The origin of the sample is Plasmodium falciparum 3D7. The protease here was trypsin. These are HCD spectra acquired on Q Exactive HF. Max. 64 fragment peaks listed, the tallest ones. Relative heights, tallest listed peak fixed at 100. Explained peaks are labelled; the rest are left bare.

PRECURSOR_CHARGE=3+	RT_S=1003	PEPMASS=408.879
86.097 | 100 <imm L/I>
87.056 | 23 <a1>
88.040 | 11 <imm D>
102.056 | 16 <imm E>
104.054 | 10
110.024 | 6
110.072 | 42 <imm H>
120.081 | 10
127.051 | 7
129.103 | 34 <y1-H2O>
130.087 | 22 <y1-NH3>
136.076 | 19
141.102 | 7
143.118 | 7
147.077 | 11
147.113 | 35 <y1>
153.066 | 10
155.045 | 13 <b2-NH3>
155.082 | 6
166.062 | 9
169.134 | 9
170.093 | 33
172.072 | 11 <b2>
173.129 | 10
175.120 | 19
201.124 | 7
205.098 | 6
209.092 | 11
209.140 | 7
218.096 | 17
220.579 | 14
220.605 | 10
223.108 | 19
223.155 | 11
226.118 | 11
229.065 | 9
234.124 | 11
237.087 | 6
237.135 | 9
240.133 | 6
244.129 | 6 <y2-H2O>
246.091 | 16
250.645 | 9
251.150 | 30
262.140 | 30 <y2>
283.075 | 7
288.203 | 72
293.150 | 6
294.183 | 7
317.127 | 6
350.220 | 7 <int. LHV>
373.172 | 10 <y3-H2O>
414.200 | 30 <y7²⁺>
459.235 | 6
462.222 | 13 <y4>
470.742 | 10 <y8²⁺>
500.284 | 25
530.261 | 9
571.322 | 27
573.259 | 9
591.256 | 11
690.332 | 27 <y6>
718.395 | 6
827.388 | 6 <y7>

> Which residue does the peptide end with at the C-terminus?
Lysine, symbol K.

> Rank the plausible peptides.
NGILHVEAEDK
Estimated confidence: firm

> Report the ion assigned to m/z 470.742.
The ion y8²⁺ gives the peak at m/z 470.742; it corresponds to the last 8 residues (LHVEAEDK), charge 2+.

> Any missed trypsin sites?
No site was missed.